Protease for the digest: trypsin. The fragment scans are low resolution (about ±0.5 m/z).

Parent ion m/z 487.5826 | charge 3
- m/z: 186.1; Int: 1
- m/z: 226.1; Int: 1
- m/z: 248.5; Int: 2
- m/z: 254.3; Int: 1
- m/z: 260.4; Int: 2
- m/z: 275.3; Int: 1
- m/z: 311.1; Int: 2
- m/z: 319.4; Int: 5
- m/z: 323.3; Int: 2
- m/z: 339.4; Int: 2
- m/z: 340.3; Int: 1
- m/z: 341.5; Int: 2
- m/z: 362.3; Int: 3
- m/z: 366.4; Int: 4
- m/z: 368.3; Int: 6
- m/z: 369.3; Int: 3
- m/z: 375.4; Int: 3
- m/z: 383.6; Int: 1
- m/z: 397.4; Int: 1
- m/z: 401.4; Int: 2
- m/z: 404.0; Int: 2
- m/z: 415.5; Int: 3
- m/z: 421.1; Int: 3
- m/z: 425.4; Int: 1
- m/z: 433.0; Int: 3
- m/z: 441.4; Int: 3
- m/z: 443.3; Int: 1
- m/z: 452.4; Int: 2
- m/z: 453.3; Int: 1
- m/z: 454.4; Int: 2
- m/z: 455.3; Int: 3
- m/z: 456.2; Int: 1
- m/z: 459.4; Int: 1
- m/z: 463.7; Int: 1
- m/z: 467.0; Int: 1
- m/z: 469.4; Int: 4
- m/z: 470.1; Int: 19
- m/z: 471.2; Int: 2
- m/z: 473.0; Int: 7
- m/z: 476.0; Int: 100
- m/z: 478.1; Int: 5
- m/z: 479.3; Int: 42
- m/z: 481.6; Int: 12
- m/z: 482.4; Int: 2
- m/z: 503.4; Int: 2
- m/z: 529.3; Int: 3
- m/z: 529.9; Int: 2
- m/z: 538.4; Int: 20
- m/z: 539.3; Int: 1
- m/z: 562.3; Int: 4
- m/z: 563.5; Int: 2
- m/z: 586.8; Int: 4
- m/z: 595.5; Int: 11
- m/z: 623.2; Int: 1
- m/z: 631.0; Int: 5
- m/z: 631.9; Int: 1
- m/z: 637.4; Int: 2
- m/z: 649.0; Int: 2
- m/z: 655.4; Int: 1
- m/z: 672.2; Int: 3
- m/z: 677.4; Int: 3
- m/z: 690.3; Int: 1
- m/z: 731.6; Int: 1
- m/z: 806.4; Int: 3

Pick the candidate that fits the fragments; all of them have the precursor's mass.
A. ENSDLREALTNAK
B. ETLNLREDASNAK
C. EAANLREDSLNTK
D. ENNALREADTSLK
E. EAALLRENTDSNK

Select C (EAANLREDSLNTK). Ion matches (b and y): 1 for A, 0 for B, 12 for C, 2 for D and 7 for E.

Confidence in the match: 99%
Peak labels: y3 (362.3); b4-H2O (368.3); y9++ (538.4); y5 (562.3); y5 M+1 (563.5); y10++ (595.5); y11++ (631.0); y6 (677.4); y7 (806.4)